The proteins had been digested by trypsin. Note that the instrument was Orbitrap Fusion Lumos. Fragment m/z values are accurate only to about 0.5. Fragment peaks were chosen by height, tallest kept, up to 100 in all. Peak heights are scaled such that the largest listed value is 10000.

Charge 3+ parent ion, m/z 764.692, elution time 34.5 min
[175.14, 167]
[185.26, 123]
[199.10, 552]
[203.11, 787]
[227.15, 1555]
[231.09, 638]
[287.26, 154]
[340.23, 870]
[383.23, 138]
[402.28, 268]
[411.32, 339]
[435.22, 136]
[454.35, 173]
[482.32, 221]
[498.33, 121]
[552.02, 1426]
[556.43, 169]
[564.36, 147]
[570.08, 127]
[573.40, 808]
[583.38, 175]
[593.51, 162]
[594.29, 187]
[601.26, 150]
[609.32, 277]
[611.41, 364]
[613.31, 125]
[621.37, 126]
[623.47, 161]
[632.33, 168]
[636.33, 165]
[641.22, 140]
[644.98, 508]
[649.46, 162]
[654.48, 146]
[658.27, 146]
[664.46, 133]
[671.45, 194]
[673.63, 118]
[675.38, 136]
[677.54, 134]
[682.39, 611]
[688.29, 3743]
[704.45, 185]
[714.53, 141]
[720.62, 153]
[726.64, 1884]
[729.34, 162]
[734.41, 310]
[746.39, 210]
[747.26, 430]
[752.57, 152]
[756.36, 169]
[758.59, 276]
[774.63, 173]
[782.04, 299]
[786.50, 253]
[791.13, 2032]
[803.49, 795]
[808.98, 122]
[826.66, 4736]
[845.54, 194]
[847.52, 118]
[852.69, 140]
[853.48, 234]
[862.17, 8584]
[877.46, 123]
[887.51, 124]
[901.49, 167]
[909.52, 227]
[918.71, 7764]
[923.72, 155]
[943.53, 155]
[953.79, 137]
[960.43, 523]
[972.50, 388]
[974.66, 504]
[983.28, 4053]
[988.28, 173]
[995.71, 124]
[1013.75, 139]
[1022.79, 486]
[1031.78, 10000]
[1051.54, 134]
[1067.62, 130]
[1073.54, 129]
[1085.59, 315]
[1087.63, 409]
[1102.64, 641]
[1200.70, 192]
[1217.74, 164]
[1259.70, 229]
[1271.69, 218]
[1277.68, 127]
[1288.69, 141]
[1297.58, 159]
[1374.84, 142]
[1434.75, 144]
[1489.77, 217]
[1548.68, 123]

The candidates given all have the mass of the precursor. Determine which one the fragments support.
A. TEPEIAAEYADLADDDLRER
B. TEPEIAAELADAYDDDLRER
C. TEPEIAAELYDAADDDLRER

Which one? A, TEPEIAAEYADLADDDLRER. How many b and y ions does each candidate match? 24 for A, 18 for B and 18 for C.

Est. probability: 0.99
Peak assignments:
* 573.40 = y4
* 803.49 = y6
* 402.28 = y6^2
* 1102.64 = y9
* 552.02 = y9^2
* 609.32 = y10^2
* 644.98 = y11^2
* 726.64 = y12^2
* 791.13 = y13^2
* 826.66 = y14^2
* 862.17 = y15^2
* 918.71 = y16^2
* 983.28 = y17^2
* 1031.78 = y18^2
* 231.09 = b2
* 1489.77 = b14
* 786.50 = y6-NH3
* 972.50 = y8-NH3
* 1085.59 = y9-NH3
* 1271.69 = y11-NH3
* 782.04 = y13-H2O^2
* 909.52 = y16-H2O^2
* 1022.79 = y18-H2O^2
* 203.11 = a2